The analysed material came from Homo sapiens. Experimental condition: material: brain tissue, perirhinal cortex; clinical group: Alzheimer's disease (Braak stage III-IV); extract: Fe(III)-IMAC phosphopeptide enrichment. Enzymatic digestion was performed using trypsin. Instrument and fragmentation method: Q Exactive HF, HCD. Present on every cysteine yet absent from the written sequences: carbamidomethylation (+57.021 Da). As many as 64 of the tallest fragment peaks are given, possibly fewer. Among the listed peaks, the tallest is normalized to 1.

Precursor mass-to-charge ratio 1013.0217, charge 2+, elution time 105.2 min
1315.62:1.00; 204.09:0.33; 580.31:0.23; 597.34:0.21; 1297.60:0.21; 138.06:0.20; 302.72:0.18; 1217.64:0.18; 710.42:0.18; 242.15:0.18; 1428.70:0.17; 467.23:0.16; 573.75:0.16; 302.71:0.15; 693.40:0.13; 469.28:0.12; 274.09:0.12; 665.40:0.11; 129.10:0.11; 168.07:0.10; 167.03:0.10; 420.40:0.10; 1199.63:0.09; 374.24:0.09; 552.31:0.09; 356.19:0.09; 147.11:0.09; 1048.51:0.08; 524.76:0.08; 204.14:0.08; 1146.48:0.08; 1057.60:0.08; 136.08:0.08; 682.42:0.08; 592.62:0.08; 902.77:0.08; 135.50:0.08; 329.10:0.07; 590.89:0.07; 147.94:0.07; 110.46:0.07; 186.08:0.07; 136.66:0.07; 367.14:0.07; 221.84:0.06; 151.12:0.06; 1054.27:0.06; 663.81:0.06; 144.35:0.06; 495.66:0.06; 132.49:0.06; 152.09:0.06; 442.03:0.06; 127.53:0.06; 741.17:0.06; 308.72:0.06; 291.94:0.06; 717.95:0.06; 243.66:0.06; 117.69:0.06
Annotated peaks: y10 at 1315.62 | y11 +L at 1428.70 | b2 +QL at 242.15 | b4 +VQ at 469.28 | b5 +Q at 597.34 | b6 +L at 710.42 | y10-H2O at 1297.60 | b5-NH3 at 580.31 | b6-NH3 at 693.40 | a6 at 682.42 | VQQ internal at 356.19 | immonium Y at 136.08
Leading candidate: QLVQQLEARMEFAWIY
Chance of being right: 0.90
Could also be: -
Mods: none
Molecular formula: C94H141N23O25S
Monoisotopic mass: 2024.0190 Da
Cleavages seen: 4 of 15
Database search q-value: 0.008
From protein: Protein PAT1 homolog 2 (PATL2, C9JE40)
Position in protein: 528-543
Species: Homo sapiens
Stretches of unproven order: Q1-L2, V3-Q4, E7-Y16